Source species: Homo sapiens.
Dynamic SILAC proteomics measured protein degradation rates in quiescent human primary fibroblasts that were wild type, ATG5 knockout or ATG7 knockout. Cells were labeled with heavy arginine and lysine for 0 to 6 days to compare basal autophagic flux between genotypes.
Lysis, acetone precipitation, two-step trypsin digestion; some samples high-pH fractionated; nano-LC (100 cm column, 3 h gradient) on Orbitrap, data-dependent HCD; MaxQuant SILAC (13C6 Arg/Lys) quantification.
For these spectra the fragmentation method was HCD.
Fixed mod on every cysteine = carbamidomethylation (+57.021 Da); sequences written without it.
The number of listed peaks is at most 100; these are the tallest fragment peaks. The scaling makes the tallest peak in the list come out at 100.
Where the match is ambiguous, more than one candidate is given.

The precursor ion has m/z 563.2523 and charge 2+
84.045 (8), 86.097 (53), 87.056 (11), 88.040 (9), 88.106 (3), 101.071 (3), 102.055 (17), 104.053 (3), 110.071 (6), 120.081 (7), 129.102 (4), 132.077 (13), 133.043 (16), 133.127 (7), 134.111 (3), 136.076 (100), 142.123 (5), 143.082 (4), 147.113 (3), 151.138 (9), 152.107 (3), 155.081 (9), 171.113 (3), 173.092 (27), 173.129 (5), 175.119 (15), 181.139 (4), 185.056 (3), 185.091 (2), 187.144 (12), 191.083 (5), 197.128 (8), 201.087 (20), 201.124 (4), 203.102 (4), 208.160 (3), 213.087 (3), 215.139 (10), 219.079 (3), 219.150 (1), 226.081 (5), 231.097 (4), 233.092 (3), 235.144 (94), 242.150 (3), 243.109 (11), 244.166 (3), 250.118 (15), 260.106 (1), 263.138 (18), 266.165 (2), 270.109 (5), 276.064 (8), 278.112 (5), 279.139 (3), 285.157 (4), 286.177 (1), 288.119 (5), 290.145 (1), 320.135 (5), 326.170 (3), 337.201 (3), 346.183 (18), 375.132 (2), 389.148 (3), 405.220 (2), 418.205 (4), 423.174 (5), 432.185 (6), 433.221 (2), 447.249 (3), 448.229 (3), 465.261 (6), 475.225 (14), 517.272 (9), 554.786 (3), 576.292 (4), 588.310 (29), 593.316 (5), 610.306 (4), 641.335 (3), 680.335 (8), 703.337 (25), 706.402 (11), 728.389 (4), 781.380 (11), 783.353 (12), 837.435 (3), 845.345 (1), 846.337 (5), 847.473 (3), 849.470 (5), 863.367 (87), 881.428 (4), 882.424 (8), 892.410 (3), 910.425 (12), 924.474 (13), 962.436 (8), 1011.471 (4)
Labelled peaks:
84.045 Imm-E-H2O
86.097 Imm-L/I
87.056 Imm-N
88.040 Imm-D
102.055 Imm-E
133.043 Imm-C(cam)
136.076 Imm-Y
175.119 y1
235.144 a2
260.106 int VC
263.138 b2
276.064 int CD
346.183 y3
375.132 int VCD
389.148 int CDL
423.174 b3
432.185 y7++
475.225 y4
588.310 y5
703.337 y6
846.337 y7-NH3
863.367 y7
962.436 y8
Putative IDs: {"YVCDLEGNR": "very strong"}
Modified residues: only the fixed ones
Chemical formula: C46H72N14O17S
Calculated mass: 1124.4921 Da
Precursor error: -1.8 ppm
Backbone bonds with an ion: 7 of 8
From protein: Nicotinamide N-methyltransferase (NNMT, P40261)
Residues: 113-121
Taxon: Homo sapiens
Neutral mass: 1124.490 Da
Order not fixed by the main ion series: G7-N8